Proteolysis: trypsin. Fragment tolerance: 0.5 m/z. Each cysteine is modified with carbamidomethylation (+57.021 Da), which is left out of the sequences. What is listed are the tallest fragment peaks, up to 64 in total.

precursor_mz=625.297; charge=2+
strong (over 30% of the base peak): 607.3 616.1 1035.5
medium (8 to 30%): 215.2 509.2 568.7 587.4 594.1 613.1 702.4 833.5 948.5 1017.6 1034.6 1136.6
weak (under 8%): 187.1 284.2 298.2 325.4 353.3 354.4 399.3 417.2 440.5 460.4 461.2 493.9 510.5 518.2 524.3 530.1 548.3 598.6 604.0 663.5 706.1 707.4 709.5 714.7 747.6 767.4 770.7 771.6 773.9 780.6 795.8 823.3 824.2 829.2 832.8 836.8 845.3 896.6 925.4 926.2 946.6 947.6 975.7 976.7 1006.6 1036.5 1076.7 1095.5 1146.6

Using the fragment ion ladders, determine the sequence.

Precursor neutral mass is 1248.579 Da (m/z 625.297, charge state 2+).

The y series is read from the C-terminus and starts from water plus a proton (19.018):
y(n) 325.4: +306.4 = an unresolved gap
y(n) 587.4: +262.0 = a gap that could be D + F, or D + M(+15.99), or M + M, or V + Y
y(n) 702.4: +115.0 = D
y(n) 833.5: +131.1 = M
y(n) 948.5: +115.0 = D
y(n) 1035.5: +87.0 = S
y(n) 1136.6: +101.1 = T
From the last y ion to the intact peptide (MH+): 113.0 = L/I

b ions read from the N-terminal end; the starting point is a proton (1.007):
b2 215.2: +214.2 = a gap that could be D + V, or L/I + T
b(n) 548.3: +333.1 = a gap that could be F + W, or M(+15.99) + W
b(n) 663.5: +115.2 = D
b(n) 925.4: +261.9 = a gap that could be D + F, or D + M(+15.99), or M + M, or V + Y
b(n) 1095.5: +170.1 = a gap that could be A + V, or G + L/I
From the last b ion to the whole peptide (MH+ - H2O): 136.1 = an unresolved gap

Combined: LTSDMD<261.9><170.1><136.1>. These steps give only the mass of each gap. L = Leu or Ile.

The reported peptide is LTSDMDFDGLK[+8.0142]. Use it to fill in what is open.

261.9 Da is FD, whose residues add up to 262.095.
170.1 Da is GL, whose residues add up to 170.106.
136.1 Da is K[+8.0142], whose residues add up to 136.109.
Total: 1248.579 Da calculated, 1248.579 Da from the precursor.

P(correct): 99%
Identified fragments: 1035.5 (y9) | 616.1 (parent-H2O 2+) | 509.2 (y9-H2O 2+) | 702.4 (y6) | 833.5 (y7) | 948.5 (y8) | 215.2 (b2) | 587.4 (y5) | 568.7 (y10 2+) | 1017.6 (y9-H2O) | 1136.6 (y10) | 548.3 (b5) | 187.1 (a2) | 1036.5 (y9 isotope) | 925.4 (b8) | 663.5 (b6) | 284.2 (b3-H2O) | 1095.5 (b10) | 325.4 (y3) | 399.3 (b4-H2O)